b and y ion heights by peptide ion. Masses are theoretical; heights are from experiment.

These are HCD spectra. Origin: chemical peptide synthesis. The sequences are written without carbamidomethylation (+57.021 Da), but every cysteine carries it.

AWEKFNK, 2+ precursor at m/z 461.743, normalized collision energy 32
147.113 160 <y1>
258.124 529 <b2>
261.156 250 <y2>
333.184 10 <y5^2>
387.166 40 <b3>
408.224 390 <y3>
426.224 390 <y6^2>
515.261 20 <b4>
536.319 330 <y4>
662.330 50 <b5>
665.362 999 <y5>
776.373 40 <b6>
851.441 140 <y6>

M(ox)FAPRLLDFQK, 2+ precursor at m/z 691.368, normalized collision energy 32
147.113 709 <y1>
275.171 220 <y2>
295.111 460 <b2>
366.148 410 <b3>
366.697 10 <b6^2>
422.240 669 <y3>
423.239 100 <b7^2>
480.752 170 <b8^2>
508.798 130 <y8^2>
537.267 120 <y4>
544.317 110 <y9^2>
554.286 70 <b9^2>
617.851 60 <y10^2>
619.302 30 <b5>
650.351 100 <y5>
732.386 40 <b6>
763.435 40 <y6>
845.470 120 <b7>
960.497 999 <b8>
1016.589 400 <y8>
1087.626 200 <y9>
1107.566 400 <b9>
1234.694 50 <y10>
1235.624 270 <b10>

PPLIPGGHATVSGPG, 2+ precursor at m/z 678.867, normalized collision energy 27
173.092 789 <y2>
195.113 20 <b2>
230.114 330 <y3>
308.197 460 <b3>
317.146 260 <y4>
416.214 60 <y5>
420.204 40 <y10^2>
421.281 490 <b4>
468.730 100 <y11^2>
471.264 30 <b10^2>
517.262 40 <y6>
518.334 10 <b5>
520.798 20 <b11^2>
564.314 30 <b12^2>
588.299 30 <y7>
592.825 50 <b13^2>
630.341 40 <y14^2>
641.351 20 <b14^2>
725.358 30 <y8>
769.436 30 <b8>
782.379 20 <y9>
839.401 40 <y10>
840.473 30 <b9>
936.453 999 <y11>
941.520 50 <b10>
1040.589 150 <b11>
1049.537 60 <y12>
1127.621 90 <b12>
1184.642 150 <b13>

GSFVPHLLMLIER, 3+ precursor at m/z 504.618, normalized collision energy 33
145.061 170 <b2>
175.119 140 <y1>
292.129 60 <b3>
304.162 120 <y2>
417.246 210 <y3>
512.802 739 <y8^2>
530.330 260 <y4>
561.329 999 <y9^2>
610.863 120 <y10^2>
661.370 430 <y5>
684.397 10 <y11^2>
774.454 719 <y6>
851.477 30 <b8>
887.538 789 <y7>
982.518 10 <b9>
1024.597 160 <y8>
1121.650 180 <y9>

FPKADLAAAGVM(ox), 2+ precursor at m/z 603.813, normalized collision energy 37
166.053 999 <y1>
245.128 30 <b2>
265.122 150 <y2>
322.143 60 <y3>
372.208 20 <b7^2>
373.223 30 <b3>
393.180 40 <y4>
407.727 40 <b8^2>
444.261 40 <b4>
559.287 40 <b5>
672.372 60 <b6>
743.409 130 <b7>
814.446 140 <b8>
885.483 50 <b9>
942.504 180 <b10>
1041.573 30 <b11>

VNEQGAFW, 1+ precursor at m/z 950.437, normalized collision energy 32
205.097 450 <y1>
214.119 869 <b2>
343.161 999 <b3>
352.166 669 <y2>
471.220 400 <b4>
528.241 200 <b5>
599.278 390 <b6>
608.283 110 <y5>
746.347 160 <b7>

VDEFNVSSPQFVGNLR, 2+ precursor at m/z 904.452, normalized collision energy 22
175.119 76 <y1>
215.103 63 <b2>
288.203 63 <y2>
344.145 152 <b3>
402.246 51 <y3>
459.267 683 <y4>
491.214 114 <b4>
558.336 177 <y5>
605.257 329 <b5>
704.325 544 <b6>
705.404 63 <y6>
732.883 89 <y13^2>
791.357 114 <b7>
797.405 51 <y14^2>
878.389 164 <b8>
930.516 797 <y8>
1017.548 379 <y9>
1103.500 25 <b10>
1104.580 999 <y10>
1203.648 152 <y11>
1250.569 38 <b11>
1317.691 126 <y12>
1349.637 101 <b12>
1464.759 25 <y13>
1633.786 13 <b15>

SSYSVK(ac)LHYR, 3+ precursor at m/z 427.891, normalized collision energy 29
175.071 310 <b2>
175.119 180 <y1>
238.124 30 <y3^2>
338.135 40 <b3>
338.182 360 <y2>
379.719 509 <y5^2>
429.253 420 <y6^2>
472.769 999 <y7^2>
475.241 649 <y3>
554.301 370 <y8^2>
588.325 809 <y4>
597.817 60 <y9^2>
758.431 869 <y5>
857.499 270 <y6>
944.531 300 <y7>

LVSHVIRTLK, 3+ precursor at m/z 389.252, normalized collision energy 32
147.113 170 <y1>
213.160 110 <b2>
260.197 40 <y2>
361.245 40 <y3>
365.253 30 <y6^2>
433.782 549 <y7^2>
437.251 20 <b4>
453.780 30 <b8^2>
477.298 589 <y8^2>
517.346 120 <y4>
526.832 170 <y9^2>
630.430 629 <y5>
729.498 999 <y6>
866.557 70 <y7>
906.552 20 <b8>
953.589 20 <y8>

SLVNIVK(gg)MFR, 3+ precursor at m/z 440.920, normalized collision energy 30
175.119 150 <y1>
201.123 529 <b2>
300.192 90 <b3>
322.187 260 <y2>
348.187 110 <y4^2>
397.721 200 <y5^2>
414.235 130 <b4>
453.228 579 <y3>
454.263 160 <y6^2>
511.284 50 <y7^2>
527.319 100 <b5>
695.366 999 <y4>
794.434 929 <y5>
907.518 430 <y6>
1021.561 190 <y7>

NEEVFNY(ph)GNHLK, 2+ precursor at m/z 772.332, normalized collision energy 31
147.113 70 <y1>
244.093 879 <b2>
260.197 80 <y2>
373.135 999 <b3>
397.256 130 <y3>
463.200 20 <y7^2>
472.204 140 <b4>
536.734 90 <y8^2>
568.320 190 <y5>
586.268 70 <y9^2>
650.790 20 <y10^2>
811.350 180 <y6>
925.393 400 <y7>
1072.461 869 <y8>
1171.530 330 <y9>
1300.572 100 <y10>

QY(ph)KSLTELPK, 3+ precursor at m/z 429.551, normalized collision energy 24
147.113 140 <y1>
244.166 999 <y2>
294.174 230 <y5^2>
350.716 10 <y6^2>
357.250 270 <y3>
401.181 20 <b6^2>
458.279 40 <y8^2>
465.702 40 <b7^2>
486.292 440 <y4>
522.244 70 <b8^2>
570.770 50 <b9^2>
579.794 190 <y9^2>
587.340 470 <y5>
787.456 20 <y7>